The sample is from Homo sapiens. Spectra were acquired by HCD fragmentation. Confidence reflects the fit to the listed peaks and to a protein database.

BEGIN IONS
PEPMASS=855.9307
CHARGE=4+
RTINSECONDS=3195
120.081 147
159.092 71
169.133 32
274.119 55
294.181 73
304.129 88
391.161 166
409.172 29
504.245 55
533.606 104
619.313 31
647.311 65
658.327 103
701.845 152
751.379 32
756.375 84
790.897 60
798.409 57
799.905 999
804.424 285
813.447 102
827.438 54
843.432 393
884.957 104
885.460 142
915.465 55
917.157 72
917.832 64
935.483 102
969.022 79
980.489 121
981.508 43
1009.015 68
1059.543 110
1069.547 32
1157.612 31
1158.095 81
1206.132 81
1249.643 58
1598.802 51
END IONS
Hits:
- SSFSISWQSPPVTFTGIPVSPTHHPVGTGEQR (0.90)
Mods: none | Calculated monoisotopic mass: 3419.6899 Da | Explained intensity: 82% | Source protein: Zinc finger protein 704 (ZNF704, Q6ZNC4) | Stretches of unproven order: S1-S4, I5-Q8, P10-V12, G16-I17, P21-H23, P25-V26, G27-R32
Ions assigned: 120.081 = imm(F); 159.092 = imm(W); 274.119 = int(SW); 294.181 = int(PPV); 304.129 = b3-H2O+; 391.161 = b4-H2O+; 409.172 = b4+; 504.245 = b5-H2O+; 533.606 = y15+++; 647.311 = y6+; 658.327 = y12++; 701.845 = y13++; 751.379 = y14++; 790.897 = y15-H2O++; 799.905 = y15++; 804.424 = y23+++; 843.432 = y8+; 884.957 = y17++; 885.460 = y17++ 13C; 935.483 = y18++; 980.489 = y9+; 1009.015 = y19++; 1059.543 = y20++; 1206.132 = y23++; 1249.643 = y24++; 1598.802 = y15+